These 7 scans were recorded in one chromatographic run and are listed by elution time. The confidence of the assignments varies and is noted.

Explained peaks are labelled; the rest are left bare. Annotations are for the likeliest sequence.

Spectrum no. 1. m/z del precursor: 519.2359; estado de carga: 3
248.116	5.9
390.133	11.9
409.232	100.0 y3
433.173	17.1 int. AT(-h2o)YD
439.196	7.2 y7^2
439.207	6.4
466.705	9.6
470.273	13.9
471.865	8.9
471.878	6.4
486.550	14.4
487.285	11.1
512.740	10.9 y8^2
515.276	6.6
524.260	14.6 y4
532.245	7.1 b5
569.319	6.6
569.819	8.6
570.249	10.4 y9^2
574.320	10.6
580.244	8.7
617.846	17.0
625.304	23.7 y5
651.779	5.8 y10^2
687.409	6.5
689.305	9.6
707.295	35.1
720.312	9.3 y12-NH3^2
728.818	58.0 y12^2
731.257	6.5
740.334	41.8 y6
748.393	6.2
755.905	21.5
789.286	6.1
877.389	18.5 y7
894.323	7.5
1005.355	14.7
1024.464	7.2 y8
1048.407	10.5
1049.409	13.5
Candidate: VAT(-h2o)YDFHDTDPHR
Confidence: 85%
Alternative assignments: another sequence or form, probability 15%
Calculated monoisotopic mass: 1554.6852 Da; Bonds covered: 9 of 12; Source protein: Mitochondrial ribosomal protein s22 (B2ZF76)

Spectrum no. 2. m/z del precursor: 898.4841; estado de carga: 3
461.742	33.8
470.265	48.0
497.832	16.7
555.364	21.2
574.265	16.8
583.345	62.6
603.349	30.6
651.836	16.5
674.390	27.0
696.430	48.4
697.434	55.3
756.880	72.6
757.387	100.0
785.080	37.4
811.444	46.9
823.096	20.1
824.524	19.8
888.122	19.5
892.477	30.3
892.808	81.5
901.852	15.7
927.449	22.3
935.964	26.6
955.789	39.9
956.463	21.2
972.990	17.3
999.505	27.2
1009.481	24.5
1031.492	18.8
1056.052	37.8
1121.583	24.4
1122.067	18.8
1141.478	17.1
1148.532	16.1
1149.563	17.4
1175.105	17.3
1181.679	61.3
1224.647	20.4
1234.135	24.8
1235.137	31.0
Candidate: no confident match

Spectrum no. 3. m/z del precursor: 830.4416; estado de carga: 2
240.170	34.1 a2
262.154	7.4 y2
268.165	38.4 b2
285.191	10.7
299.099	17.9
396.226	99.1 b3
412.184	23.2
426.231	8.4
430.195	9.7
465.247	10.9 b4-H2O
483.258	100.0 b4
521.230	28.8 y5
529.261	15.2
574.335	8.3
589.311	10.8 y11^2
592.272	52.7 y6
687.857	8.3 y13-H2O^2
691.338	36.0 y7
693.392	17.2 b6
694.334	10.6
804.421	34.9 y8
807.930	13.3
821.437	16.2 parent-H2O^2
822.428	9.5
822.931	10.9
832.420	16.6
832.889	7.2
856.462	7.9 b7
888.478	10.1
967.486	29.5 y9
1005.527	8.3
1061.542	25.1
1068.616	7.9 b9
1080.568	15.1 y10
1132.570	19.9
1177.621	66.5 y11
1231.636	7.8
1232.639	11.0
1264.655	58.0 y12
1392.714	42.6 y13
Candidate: (cam)-PIQSPIYLVASGDSR
Confidence: 70%
Alternative assignments: another sequence or form, probability 30%

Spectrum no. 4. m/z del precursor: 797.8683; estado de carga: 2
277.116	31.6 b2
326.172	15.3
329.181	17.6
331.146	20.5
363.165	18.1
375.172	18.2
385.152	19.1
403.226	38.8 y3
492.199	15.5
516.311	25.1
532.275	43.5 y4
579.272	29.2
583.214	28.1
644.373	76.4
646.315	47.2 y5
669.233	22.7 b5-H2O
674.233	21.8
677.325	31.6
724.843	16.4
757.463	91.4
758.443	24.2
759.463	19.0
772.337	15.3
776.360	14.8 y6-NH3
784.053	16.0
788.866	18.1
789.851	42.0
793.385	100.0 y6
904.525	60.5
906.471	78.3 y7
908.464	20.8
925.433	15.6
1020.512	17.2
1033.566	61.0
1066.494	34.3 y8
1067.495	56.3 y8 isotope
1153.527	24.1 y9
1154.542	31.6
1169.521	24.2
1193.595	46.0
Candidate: EFYSC(cam)LFNEIDR with an M+2 precursor
Confidence: 90%
Calculated monoisotopic mass: 1591.6977 Da; Bonds covered: 8 of 11

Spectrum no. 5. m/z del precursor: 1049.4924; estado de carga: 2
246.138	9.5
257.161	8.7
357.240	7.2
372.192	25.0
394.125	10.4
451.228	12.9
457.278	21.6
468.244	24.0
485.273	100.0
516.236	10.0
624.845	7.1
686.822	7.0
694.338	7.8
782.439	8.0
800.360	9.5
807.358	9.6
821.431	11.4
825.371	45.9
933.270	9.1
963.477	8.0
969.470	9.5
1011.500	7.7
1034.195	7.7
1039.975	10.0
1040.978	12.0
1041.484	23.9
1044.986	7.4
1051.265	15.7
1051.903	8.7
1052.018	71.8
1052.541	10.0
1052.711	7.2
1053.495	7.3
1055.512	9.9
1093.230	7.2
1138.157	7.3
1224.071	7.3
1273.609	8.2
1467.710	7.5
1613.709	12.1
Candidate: no confident match

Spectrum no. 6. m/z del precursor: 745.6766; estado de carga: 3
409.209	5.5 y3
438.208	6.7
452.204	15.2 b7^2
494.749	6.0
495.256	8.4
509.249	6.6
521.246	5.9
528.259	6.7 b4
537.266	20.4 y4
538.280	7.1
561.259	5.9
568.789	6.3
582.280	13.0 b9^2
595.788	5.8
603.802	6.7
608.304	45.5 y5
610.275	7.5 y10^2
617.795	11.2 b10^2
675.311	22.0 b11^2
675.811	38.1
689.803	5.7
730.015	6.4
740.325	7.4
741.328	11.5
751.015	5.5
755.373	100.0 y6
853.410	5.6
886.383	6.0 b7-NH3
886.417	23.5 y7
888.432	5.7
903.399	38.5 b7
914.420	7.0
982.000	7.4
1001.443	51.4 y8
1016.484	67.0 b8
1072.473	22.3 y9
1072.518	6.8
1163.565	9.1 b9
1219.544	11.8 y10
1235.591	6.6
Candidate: YLNHPDYLFADMFAQFN(deam)K
Confidence: 95%
Calculated monoisotopic mass: 2234.0143 Da; Bonds covered: 10 of 17

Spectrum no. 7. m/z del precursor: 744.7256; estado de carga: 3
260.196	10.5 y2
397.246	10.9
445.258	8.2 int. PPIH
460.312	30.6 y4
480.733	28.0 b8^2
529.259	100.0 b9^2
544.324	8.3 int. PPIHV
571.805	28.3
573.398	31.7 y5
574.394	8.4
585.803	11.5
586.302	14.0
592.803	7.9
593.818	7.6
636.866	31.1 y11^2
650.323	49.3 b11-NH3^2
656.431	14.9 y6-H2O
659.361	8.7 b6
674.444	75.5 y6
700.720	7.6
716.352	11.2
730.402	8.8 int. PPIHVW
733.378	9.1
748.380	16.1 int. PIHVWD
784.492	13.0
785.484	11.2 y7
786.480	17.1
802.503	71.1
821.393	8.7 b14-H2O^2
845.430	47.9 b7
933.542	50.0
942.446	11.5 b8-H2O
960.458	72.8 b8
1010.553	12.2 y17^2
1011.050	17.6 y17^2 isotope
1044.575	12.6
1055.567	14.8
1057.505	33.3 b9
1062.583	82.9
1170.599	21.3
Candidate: DPPIHVWDPMKME(-h2o)TISILK
Confidence: 55%
Alternative assignments: DPPIHVWDPMKMET(-h2o)ISILK, probability 25%; another sequence or form, probability 20%
Same sequence; the site is what is uncertain.

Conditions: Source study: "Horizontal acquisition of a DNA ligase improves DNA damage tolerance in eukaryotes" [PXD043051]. Sample: Adineta vaga. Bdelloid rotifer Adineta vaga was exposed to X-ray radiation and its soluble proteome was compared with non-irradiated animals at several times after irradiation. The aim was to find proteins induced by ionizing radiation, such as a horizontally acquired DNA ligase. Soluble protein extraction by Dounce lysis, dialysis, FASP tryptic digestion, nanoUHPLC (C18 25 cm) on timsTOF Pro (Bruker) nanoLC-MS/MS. Sample details: material: whole animal soluble protein extract. The proteins had been digested by trypsin. Spectrometer: timsTOF Pro.